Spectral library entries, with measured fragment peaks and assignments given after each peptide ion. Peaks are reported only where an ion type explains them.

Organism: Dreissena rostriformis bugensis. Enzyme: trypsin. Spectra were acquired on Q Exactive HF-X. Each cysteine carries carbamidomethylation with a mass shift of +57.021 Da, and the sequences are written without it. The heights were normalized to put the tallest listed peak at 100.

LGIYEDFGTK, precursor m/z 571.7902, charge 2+
120.081/100 immonium F
129.102/89 y1-18
136.076/88 immonium Y
859.382/75 y7
452.250/52 y4
147.113/46 y1
696.317/40 y6
1029.480/36 y9
171.114/35 b2
143.118/27 a2
305.182/26 y3
567.276/21 y5
130.086/20 y1-17
408.140/17 internal-YED
Conf.: secure

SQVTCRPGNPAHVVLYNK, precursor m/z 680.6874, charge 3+
216.098/100 b2
129.102/87 y1-18
110.072/55 immonium H
863.445/35 y15^2
1168.552/31 b11
804.393/30 y14-17^2
147.113/29 y1
261.157/29 y2
653.308/28 b12^2
136.076/26 immonium Y
424.214/25 y3
702.832/24 b13^2
636.361/24 y5
1000.448/23 b9
912.960/21 y16^2
537.293/21 y4
130.085/20 y1-17
735.427/20 y6
101.071/17 immonium Q
436.748/17 y7^2
872.485/17 y7
199.071/14 b2-17
752.368/13 b14^2
808.905/12 b15^2
520.791/11 y9^2
269.123/10 internal-PGN
Conf.: secure

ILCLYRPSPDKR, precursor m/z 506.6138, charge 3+
303.214/100 y2
175.119/57 y1
199.181/56 a2
646.332/54 y10^2
136.076/45 immonium Y
702.870/26 y11^2
227.175/15 b2
566.318/14 y9^2
133.043/12 immonium C(cam)
699.381/10 y6
158.093/8 y1-17
637.821/7 y10-17^2
593.286/6 internal-CLYR
112.087/6 immonium R-17
509.777/6 y8^2
Conf.: secure

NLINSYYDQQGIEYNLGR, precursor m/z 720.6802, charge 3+
136.076/100 immonium Y
751.371/89 y6
921.477/81 y8
200.139/68 a2
228.134/65 b2
622.329/61 y5
341.217/33 b3
300.155/29 internal-GIE
232.140/23 y2
864.453/23 y7
175.119/23 y1
459.266/19 y4
1032.499/19 y9-17
244.092/17 internal-DQ
101.071/16 immonium Q
1049.540/13 y9
542.292/12 b5
102.055/10 immonium E
1177.592/10 y10
733.367/9 y6-18
429.173/9 internal-DQQG
516.269/8 y9-18^2
Conf.: secure